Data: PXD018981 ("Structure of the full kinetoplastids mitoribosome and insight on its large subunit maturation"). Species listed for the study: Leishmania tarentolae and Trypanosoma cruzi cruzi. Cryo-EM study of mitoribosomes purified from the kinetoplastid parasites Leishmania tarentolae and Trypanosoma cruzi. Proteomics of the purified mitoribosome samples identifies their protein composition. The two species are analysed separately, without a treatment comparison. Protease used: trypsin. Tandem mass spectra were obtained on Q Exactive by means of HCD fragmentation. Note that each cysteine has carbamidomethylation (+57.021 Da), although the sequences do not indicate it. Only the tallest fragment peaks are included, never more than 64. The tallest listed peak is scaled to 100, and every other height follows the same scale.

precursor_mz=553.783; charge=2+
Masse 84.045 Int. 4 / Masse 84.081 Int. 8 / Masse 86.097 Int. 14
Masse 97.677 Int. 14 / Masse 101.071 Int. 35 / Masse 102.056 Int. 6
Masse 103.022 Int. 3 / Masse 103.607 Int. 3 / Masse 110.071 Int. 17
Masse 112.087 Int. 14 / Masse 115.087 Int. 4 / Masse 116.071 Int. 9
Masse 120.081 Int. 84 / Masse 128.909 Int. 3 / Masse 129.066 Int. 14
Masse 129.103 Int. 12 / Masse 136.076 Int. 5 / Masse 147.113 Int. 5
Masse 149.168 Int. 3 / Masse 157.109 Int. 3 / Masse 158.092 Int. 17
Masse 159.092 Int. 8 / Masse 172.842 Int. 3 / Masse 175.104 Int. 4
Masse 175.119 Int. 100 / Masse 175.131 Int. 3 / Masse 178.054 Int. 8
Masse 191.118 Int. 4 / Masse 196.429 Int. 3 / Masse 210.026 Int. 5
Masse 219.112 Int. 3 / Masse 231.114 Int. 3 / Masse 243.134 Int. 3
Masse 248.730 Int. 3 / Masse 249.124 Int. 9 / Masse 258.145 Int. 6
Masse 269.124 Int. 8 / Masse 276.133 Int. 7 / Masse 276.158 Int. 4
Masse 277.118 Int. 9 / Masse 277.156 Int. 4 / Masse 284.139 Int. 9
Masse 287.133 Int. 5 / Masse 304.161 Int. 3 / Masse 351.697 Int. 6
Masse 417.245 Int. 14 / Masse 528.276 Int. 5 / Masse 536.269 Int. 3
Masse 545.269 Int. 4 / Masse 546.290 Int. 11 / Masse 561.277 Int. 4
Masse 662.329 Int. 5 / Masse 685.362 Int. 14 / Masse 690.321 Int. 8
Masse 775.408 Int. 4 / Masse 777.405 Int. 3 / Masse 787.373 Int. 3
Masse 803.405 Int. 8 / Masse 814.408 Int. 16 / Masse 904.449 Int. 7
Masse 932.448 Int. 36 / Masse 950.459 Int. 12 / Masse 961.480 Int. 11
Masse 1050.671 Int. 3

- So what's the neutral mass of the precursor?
  By the relation M = (m/z − 1.00728) × 2, M is 1105.551 Da.

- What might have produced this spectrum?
  GAFERELER, near certain

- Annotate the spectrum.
    175.12 y1
  120.08 F immonium
  932.45 b8
  101.07 a2
  158.09 y1-17
  814.41 y6-17
  129.07 b2
  112.09 R-17 immonium
  86.10 L/I immonium
  417.25 y3
  685.36 y5-17
  961.48 y7-17
  546.29 y4
  249.12 FE-28 internal
  277.12 FE internal
  690.32 b6
  803.41 b7
  276.13 b3
  904.45 a8
  102.06 E immonium
  351.70 y5^2+
  528.28 y4-18
  662.33 a6
  287.13 y2-17
  545.27 precursor-17^2+
  84.05 E-18 immonium
  561.28 b5
  191.12 AF-28 internal
  775.41 a7
  219.11 AF internal
  157.11 y1-18
  243.13 EL internal
  304.16 y2

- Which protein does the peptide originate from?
  Uncharacterized protein (LtaPh_3301000, A0A640KPW1, Leishmania tarentolae), residues 83 to 91.